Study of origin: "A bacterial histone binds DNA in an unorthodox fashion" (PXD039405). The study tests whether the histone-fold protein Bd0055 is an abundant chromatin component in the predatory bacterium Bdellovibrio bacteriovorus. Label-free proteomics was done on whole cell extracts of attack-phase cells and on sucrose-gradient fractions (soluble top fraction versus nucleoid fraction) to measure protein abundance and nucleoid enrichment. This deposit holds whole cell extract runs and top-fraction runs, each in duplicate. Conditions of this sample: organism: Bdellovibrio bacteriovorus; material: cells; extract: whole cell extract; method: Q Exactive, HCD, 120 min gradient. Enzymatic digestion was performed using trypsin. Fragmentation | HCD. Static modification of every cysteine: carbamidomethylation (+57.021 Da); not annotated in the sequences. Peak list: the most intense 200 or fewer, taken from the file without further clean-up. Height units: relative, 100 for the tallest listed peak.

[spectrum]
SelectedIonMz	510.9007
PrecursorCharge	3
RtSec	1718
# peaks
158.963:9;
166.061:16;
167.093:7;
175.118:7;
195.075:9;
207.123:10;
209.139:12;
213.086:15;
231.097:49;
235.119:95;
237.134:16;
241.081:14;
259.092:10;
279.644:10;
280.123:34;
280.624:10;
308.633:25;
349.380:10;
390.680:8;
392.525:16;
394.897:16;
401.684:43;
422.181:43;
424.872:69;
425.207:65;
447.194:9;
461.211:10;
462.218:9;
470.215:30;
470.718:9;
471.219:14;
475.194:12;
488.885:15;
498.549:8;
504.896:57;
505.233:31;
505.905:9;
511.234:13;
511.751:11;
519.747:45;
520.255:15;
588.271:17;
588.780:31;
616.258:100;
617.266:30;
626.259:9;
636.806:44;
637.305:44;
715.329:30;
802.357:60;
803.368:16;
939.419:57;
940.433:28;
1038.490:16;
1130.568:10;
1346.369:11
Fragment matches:
y_1 175.118
int PH-CO 207.123
int HV-CO 209.139
a_2 231.097
int PH 235.119
int HV 237.134
b_2-H2O 241.081
b_2 259.092
y_4++ 280.123
y_4++ isotope 280.624
y_5++ 308.633
y_7++ 401.684
y_3 422.181
y_11+++ 424.872
y_11+++ isotope 425.207
y_8-H2O++ 461.211
y_8++ 470.215
y_8++ isotope 470.718
b_4-H2O 475.194
p-H2O+++ 504.896
p-H2O+++ isotope 505.233
y_9++ 519.747
y_10++ 588.271
y_5 616.258
y_5 isotope 617.266
y_11++ 636.806
y_11++ isotope 637.305
y_6 715.329
y_7 802.357
y_8 939.419
y_9 1038.490
Proposed peptides:
  EEPHVHSVGHCSR, confident
Precursor error: +0.6 ppm | Explained intensity: 77% | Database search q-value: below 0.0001 | Precursor neutral mass: 1529.680 Da